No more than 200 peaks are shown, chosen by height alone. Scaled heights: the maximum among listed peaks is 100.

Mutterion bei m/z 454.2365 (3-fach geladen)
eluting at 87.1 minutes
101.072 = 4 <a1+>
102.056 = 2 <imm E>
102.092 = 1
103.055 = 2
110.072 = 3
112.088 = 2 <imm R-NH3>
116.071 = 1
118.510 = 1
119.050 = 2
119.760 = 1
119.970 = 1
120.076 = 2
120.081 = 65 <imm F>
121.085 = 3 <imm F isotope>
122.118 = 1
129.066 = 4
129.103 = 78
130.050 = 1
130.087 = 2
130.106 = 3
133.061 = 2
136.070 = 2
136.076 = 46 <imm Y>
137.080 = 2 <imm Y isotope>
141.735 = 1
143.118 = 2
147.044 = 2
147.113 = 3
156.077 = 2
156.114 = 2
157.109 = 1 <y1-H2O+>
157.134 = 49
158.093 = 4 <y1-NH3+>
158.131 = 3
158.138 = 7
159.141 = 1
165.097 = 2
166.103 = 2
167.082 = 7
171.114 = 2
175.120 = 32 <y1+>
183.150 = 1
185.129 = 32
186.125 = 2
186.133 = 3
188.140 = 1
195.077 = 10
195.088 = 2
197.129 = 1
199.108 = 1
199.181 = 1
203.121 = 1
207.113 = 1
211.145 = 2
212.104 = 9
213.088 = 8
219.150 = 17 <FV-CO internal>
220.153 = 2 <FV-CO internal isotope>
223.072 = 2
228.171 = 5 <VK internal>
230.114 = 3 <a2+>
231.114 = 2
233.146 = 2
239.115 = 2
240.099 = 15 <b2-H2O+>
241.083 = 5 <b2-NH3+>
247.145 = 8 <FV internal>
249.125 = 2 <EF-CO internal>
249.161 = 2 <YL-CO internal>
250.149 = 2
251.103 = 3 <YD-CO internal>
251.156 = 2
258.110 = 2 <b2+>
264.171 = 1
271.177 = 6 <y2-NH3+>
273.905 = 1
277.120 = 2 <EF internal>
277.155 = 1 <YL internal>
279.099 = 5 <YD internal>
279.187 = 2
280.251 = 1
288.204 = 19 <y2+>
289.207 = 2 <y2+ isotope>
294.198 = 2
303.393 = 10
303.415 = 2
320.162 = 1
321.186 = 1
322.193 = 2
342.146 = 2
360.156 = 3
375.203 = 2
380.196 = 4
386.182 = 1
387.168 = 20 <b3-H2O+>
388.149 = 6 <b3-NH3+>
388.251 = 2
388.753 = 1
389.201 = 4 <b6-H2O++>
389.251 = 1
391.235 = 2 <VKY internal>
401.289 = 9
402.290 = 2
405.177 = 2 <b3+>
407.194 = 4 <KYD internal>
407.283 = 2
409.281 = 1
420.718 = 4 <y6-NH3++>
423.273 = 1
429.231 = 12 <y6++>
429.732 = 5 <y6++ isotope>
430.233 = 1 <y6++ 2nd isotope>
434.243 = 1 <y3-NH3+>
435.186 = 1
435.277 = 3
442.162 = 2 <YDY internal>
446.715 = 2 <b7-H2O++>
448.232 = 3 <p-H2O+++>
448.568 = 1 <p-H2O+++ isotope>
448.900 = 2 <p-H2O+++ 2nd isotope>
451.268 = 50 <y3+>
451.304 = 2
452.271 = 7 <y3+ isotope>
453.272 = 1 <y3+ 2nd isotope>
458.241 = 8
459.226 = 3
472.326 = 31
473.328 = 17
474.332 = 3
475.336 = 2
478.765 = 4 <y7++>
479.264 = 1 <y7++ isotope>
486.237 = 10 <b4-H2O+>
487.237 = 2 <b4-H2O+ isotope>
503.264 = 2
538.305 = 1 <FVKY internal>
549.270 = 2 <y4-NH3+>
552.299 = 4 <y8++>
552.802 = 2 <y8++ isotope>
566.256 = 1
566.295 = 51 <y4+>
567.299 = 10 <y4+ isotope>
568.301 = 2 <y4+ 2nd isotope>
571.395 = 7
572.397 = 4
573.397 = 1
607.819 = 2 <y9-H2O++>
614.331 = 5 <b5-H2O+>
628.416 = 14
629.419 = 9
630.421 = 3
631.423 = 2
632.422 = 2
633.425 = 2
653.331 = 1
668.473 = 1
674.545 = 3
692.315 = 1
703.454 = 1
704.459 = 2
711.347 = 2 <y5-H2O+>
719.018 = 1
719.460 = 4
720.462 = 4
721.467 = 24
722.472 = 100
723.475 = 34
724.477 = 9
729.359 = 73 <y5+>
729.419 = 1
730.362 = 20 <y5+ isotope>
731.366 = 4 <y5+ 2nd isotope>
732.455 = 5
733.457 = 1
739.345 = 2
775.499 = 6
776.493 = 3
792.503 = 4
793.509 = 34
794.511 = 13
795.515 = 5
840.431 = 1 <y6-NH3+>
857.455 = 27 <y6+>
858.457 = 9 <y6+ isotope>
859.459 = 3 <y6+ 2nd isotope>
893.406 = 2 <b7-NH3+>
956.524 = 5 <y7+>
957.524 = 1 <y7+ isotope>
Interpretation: QEFVKYDYLR
Probability correct: 99%
Also possible: nothing close
Formula: C64H93N15O18; Monoisotopic mass: 1359.6823 Da; Mass error: +3.9 ppm; Intensity explained: 47%; Bonds covered: 8 of 9; Protein match: Levy, isoform A (levy, Q9W1N3); Observed mass: 1359.688 Da; Order taken from the database: Q1-E2

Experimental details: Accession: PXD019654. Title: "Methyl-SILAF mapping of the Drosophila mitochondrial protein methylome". Sample source (organism): Drosophila melanogaster. The proteins were cleaved with trypsin. The fragmentation method was HCD.